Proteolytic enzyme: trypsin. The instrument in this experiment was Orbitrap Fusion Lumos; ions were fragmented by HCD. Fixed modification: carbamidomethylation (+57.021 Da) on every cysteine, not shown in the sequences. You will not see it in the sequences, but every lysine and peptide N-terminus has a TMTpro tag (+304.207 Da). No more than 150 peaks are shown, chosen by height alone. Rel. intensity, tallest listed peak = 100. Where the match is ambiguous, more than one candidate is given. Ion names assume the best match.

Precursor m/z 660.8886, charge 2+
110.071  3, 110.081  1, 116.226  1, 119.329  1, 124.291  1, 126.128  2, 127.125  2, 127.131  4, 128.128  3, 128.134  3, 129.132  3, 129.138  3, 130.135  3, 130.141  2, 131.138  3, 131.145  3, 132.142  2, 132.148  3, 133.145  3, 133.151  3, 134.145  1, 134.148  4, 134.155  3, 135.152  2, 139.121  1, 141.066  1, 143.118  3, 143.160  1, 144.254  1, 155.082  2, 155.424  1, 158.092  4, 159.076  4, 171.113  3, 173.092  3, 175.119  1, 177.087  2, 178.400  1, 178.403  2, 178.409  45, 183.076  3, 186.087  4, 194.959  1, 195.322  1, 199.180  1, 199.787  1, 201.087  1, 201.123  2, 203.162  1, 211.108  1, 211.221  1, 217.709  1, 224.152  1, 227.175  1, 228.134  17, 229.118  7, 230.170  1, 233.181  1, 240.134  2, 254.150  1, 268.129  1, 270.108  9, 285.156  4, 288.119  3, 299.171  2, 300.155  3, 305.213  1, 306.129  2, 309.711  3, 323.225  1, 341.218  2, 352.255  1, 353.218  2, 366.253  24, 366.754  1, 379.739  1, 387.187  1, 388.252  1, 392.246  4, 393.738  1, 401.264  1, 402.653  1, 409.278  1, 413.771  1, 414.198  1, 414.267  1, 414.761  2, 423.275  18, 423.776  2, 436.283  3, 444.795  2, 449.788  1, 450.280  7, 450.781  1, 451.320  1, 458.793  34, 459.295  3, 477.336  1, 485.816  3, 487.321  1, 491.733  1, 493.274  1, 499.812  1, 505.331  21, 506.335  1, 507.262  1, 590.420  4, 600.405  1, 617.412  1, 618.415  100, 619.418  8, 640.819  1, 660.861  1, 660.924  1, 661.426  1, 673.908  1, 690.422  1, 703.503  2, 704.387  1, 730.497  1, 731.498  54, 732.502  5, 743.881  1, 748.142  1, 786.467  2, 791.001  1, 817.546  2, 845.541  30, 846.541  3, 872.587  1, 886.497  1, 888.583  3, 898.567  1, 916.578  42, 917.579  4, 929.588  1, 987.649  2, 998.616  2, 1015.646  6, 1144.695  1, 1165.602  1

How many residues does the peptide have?
Length: 10 residues.

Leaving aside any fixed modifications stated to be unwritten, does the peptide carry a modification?
None to report.

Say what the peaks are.
126.128 → reporter
127.125 → reporter
127.131 → reporter
128.128 → reporter
128.134 → reporter
129.132 → reporter
129.138 → reporter
130.135 → reporter
130.141 → reporter
131.138 → reporter
131.145 → reporter
132.142 → reporter
132.148 → reporter
133.145 → reporter
133.151 → reporter
134.145 → reporter
134.148 → reporter
134.155 → reporter
135.152 → reporter
143.118 → int(AV-CO)
158.092 → int(NA-CO)
159.076 → y(2)-H2O
171.113 → int(AV)
173.092 → int(EA-CO)
177.087 → y(2)
183.076 → int(EA-H2O)
186.087 → int(NA)
199.180 → int(LL-CO)
201.087 → int(EA)
201.123 → int(VE-CO)
211.108 → int(VE-H2O)
227.175 → int(LL)
228.134 → int(IN)
229.118 → int(VE)
285.156 → int(NAV)
288.119 → y(3)-H2O
299.171 → int(INA)
300.155 → int(AVE)
305.213 → whole tag
306.129 → y(3)
341.218 → int(LIN)
387.187 → y(4)-H2O
392.246 → b(1)
414.198 → int(NAVE)
477.336 → a(2)
487.321 → b(2)-H2O
505.331 → b(2)
506.335 → b(2) iso1
590.420 → a(3)
600.405 → b(3)-H2O
618.415 → b(3)
619.418 → b(3) iso1
703.503 → a(4)
731.498 → b(4)
732.502 → b(4) iso1
817.546 → a(5)
845.541 → b(5)
846.541 → b(5) iso1
888.583 → a(6)
898.567 → b(6)-H2O
916.578 → b(6)
917.579 → b(6) iso1
987.649 → a(7)
998.616 → b(7)-NH3
1015.646 → b(7)
1144.695 → b(8)

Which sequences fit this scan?
SLLINAVEAS, probability 99%

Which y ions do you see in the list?
y2 and y3.

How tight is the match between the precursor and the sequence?
Since the calculated m/z is 660.8883, the error works out to +0.4 ppm.

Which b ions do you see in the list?
b1, b2, b3, b4, b5, b6, b7 and b8.